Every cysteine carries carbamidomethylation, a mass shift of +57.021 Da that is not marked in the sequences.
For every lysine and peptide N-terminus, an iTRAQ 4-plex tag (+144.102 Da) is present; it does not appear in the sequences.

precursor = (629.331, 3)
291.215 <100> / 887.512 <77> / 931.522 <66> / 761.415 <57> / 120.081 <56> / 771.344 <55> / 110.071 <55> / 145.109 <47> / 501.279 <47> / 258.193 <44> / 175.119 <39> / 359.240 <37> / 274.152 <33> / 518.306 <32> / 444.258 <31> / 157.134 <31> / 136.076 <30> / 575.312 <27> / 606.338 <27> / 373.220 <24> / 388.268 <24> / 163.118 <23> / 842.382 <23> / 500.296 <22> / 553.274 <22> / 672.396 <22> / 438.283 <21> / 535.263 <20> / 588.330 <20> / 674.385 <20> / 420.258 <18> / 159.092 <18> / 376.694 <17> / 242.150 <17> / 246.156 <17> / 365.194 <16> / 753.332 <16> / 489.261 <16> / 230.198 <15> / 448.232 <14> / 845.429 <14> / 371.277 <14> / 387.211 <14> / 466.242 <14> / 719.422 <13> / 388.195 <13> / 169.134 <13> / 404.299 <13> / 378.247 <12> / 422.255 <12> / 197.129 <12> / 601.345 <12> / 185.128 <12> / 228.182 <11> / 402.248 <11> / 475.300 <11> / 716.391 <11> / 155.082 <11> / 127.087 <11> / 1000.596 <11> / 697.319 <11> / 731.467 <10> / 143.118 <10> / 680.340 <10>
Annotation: y1 +R at 175.119; y2 +A at 246.156; y3 +L at 359.240; y5 +TD at 575.312; y6 +V at 674.385; y7 +S at 761.415; y9 +GL at 931.522; b2 +GY at 365.194; b3 +T at 466.242; b4 +S at 553.274; b5 +W(+31.99) at 771.344; b6 +A at 842.382; b3-H2O at 448.232; b4-H2O at 535.263; b5-H2O at 753.332; internal-AIG at 242.150; Y immonium at 136.076; W immonium at 159.092; whole tag at 145.109
Matches:
#1 GYTSW(+31.99)AIGLSVTDLAR [0.90]
Monoisotopic mass: 1884.9703 Da | Matched intensity: 35% | Cleavages seen: 12 of 15 | Protein match: L-lactate dehydrogenase C chain (Ldhc, P00342) | Organism: Mus musculus | Order taken from the database: G1-Y2, G8-L9, T12-D13

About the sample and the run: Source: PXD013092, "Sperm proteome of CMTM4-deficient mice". Organism(s): Mus musculus. Experimental condition: material: sperm; itraq mix: Cmtm4 knockout and wild type. The proteins underwent trypsin digestion. Data acquired on Q Exactive.